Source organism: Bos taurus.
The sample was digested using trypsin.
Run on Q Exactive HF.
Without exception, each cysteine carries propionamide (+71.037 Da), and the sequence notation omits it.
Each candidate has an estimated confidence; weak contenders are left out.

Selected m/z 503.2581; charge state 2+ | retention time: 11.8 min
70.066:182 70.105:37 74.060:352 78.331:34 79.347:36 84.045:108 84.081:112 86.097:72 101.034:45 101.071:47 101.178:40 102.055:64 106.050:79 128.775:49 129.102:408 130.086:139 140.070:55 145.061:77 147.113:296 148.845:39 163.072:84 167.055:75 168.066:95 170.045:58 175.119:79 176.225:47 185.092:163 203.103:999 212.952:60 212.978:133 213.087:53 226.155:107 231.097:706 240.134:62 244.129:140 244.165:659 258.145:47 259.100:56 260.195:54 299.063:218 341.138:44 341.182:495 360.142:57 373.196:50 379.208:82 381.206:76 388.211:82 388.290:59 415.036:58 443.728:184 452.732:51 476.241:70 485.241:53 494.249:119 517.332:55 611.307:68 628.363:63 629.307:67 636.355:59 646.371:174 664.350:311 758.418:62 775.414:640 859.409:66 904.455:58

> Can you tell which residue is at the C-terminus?
Lysine, K.

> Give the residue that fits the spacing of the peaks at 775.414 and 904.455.
Gap: 129.041 | Match: glutamate (E) | Residue mass: 129.043

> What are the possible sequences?
TEEEEKIK
Confidence: firm, 99%

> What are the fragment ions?
74.060 a1 | 84.045 imm E-H2O | 84.081 imm K-NH3 | 86.097 imm L/I | 102.055 imm E | 129.102 y1-H2O | 130.086 y1-NH3 | 147.113 y1 | 203.103 a2 | 213.087 b2-H2O | 231.097 b2 | 240.134 internal-EK-H2O | 258.145 internal-EK | 260.195 y2 | 360.142 b3 | 379.208 y6-H2O²⁺ | 388.211 y6²⁺ | 388.290 y3 | 443.728 y7-H2O²⁺ | 452.732 y7²⁺ | 494.249 precursor-H2O²⁺ | 517.332 y4 | 628.363 y5-H2O | 646.371 y5 | 775.414 y6 | 859.409 b7 | 904.455 y7

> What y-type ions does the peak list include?
y1, y2, y3, y4, y5, y6 and y7.

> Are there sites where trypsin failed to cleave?
Yes: after K6 (1 in all).

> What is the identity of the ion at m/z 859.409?
m/z 859.409 is b7: the first 7 residues (TEEEEKI), charge 1+.